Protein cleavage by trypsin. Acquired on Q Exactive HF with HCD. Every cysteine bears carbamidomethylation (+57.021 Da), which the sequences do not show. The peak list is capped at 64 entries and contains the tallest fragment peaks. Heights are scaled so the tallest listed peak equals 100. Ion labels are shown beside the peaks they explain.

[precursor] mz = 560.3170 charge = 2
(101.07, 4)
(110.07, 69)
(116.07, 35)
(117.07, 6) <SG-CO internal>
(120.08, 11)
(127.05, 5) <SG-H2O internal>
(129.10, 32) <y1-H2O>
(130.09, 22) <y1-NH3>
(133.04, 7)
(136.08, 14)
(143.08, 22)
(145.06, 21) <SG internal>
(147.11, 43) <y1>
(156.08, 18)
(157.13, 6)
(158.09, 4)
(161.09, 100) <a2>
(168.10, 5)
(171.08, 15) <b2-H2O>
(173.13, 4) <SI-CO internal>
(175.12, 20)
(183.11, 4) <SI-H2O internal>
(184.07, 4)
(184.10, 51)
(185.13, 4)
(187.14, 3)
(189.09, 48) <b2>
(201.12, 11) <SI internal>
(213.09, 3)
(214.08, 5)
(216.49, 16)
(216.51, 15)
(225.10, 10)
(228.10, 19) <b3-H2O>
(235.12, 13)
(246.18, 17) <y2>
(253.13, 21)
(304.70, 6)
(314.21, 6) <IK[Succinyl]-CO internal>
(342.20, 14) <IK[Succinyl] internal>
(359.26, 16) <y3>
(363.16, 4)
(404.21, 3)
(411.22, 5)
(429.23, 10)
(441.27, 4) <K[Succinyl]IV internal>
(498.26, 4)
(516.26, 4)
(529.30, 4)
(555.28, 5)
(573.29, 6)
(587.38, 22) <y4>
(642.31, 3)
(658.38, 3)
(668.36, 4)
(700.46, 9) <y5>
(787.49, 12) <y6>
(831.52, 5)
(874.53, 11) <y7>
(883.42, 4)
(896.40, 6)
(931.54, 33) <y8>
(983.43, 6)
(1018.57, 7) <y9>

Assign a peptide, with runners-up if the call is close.
1. TSGSSIK[Succinyl]IVK | confident, 99%

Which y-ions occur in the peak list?
y1, y2, y3, y4, y5, y6, y7, y8 and y9.

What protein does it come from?
ATP synthase F(1) complex subunit epsilon, mitochondrial (Atp5f1e, P56382), residues 38 to 47.

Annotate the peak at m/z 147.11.
m/z 147.11 is due to y1, that is, the last residue (K), charge 1+.